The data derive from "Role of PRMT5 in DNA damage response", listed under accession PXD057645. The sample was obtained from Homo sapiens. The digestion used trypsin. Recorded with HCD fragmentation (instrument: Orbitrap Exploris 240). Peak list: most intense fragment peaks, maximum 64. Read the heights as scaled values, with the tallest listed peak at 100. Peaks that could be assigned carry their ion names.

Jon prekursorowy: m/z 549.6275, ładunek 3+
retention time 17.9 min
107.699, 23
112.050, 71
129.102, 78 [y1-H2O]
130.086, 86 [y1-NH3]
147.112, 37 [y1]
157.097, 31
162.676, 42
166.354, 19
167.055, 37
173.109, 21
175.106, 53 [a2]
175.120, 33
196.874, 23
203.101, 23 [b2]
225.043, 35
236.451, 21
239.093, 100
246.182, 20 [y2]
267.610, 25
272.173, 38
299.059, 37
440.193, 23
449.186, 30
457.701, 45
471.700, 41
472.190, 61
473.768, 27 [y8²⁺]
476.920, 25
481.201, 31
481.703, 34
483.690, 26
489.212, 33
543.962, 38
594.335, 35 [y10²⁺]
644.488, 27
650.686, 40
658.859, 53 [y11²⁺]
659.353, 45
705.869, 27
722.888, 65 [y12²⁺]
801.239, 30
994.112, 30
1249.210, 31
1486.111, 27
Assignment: TTQEQLAREKDTVK
ID confidence: 0.90
Modified residues: none | Elemental formula: C68H119N21O26 | Calculated mass: 1645.8635 Da | Precursor error: -1.7 ppm | Matched intensity: 28% | Bond coverage: 6 of 13 | Precursor neutral mass: 1645.861 Da | Order not shown by the fragments: Q5-L6, A7-T12